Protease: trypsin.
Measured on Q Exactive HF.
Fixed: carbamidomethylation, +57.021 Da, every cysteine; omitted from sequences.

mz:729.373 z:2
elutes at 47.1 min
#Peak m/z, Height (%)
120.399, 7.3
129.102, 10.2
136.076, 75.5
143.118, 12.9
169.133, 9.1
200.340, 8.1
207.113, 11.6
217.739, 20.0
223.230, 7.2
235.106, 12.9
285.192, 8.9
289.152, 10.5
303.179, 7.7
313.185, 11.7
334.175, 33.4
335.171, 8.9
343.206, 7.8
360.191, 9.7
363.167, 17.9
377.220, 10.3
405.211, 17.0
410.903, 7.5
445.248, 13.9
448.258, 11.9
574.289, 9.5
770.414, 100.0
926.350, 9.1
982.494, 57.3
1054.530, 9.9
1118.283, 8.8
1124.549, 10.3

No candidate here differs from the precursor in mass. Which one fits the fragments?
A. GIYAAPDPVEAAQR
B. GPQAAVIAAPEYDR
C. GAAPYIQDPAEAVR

Chosen: A (GIYAAPDPVEAAQR). Per candidate, the matched b and y ions number 8 for A, 0 for B and 0 for C.

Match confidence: secure
Assigned peaks: imm(Y) (136.076); a2 (143.118); internal YA-28 (207.113); internal YA (235.106); y2 (303.179); b3 (334.175); b4 (405.211); y4 (445.248); y5 (574.289); y7 (770.414); y9 (982.494); y11 (1124.549)